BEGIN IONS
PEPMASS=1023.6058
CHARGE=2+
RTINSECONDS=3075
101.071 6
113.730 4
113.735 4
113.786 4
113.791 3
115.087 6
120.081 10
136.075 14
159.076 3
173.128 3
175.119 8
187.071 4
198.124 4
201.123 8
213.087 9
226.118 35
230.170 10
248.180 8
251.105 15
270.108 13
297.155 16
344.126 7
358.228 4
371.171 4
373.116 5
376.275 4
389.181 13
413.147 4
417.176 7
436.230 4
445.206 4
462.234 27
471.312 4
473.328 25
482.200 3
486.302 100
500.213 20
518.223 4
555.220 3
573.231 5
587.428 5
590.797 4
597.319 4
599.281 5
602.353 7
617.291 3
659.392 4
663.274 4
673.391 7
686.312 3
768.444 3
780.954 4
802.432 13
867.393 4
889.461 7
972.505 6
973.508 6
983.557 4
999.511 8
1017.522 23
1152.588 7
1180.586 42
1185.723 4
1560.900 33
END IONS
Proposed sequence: [TMT6plex]-K[TMT6plex]QEVLEIFDPLTR (good)
Chemical formula: C88[13C]8H158N20[15N]2O26
Theoretical neutral mass: 2045.1927 Da
Mass error: +2.1 ppm
Cleavages seen: 4 of 12
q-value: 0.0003
Protein: Lon protease (lon, A0ABX6NC79)
Residues: 192-204
Precursor neutral mass: 2045.197 Da
Stretches of unproven order: Q2-E6, I7-D9, P10-T12
Assignments: 101.071 imm Q, 120.081 imm F, 175.119 y1, 230.170 cleaved tag, 486.302 y4, 587.428 b1, 780.954 b9(2+), 972.505 y8-18, 973.508 y8-18+i, 1185.723 b6, 1560.900 b9

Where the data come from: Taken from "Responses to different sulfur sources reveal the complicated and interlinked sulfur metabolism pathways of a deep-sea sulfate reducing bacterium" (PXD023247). organism=Oceanidesulfovibrio marinus. Experimental condition: run type: fraction series; strain: CS1; material: cells. The sample was digested using trypsin. Mass spectrometer: Q Exactive Plus. Fragmentation method: HCD.